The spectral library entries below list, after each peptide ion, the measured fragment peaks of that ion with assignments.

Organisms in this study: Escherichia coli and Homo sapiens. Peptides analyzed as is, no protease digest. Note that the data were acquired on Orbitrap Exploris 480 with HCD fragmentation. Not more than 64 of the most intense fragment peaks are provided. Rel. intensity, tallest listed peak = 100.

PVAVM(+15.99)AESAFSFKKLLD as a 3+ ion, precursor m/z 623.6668
110.071 18
120.081 56 imm F
129.102 89
132.102 30
136.076 29
143.118 12
159.092 9
167.020 9
169.134 71 a2
171.113 13
173.129 30
184.071 9
186.124 13
197.129 32 b2
199.181 10
201.124 35
202.082 14
219.134 100
229.120 7 y2-H2O
230.077 26
242.150 7
268.166 18 b3
314.209 7
318.148 10 int. AVM(+15.99)
367.235 7 b4
401.192 14
457.732 8
488.312 9 y4
514.271 7 b5
572.304 7
585.309 10 b6
655.304 10
673.314 15
678.364 8 y12^2
685.387 16
697.415 7
717.466 8
720.386 7
751.885 8 y13^2
753.425 7
769.416 8
783.374 10 b8-H2O
784.354 12
786.401 11
796.448 10
797.425 7
798.472 12
801.377 54 b8
804.939 7 y15-CH4SO^2
825.464 8
829.486 7
836.932 10 y15^2
850.499 13 y7
864.534 7
886.482 12 y16^2
896.454 12
897.439 17
914.459 71
997.575 11 y8
999.567 9
1010.543 7
1016.599 9
1027.546 21
1155.647 10 y10
Chance of being right: 99%

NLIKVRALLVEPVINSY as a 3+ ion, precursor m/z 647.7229
110.071 19
115.087 12
116.071 100
120.081 54
129.102 95
136.076 39 imm Y
159.092 12
165.055 12
169.134 26
171.113 30
174.087 9
181.097 47
182.082 32 y1
183.149 12
185.165 12
187.144 32
197.129 34
199.108 53
200.140 40 a2
202.083 16
214.155 18
226.121 11
226.154 13 b4-H2O^2
227.103 30
228.134 37 b2
251.103 9 y2-H2O
269.114 32 y2
294.182 15
320.125 10
341.221 10 b3
356.147 10
365.146 10 y3-H2O
366.130 10 y3-NH3
560.888 10 b10^2
625.406 37 b11^2
666.358 9
673.931 45 b12^2
696.394 12
696.891 17
709.478 10
718.388 9
723.465 28 b13^2
723.958 18
744.407 10
746.428 10
798.444 11
802.978 10
807.450 10
810.422 13
813.452 12
845.968 12
846.471 15
860.428 10
909.597 12
1022.694 10
1037.559 9
1072.578 14
1098.622 11
1105.716 11
1120.753 16 b10
1218.804 12
1249.800 37 b11
1392.774 9
1445.932 11 b13
Chance of being right: 99%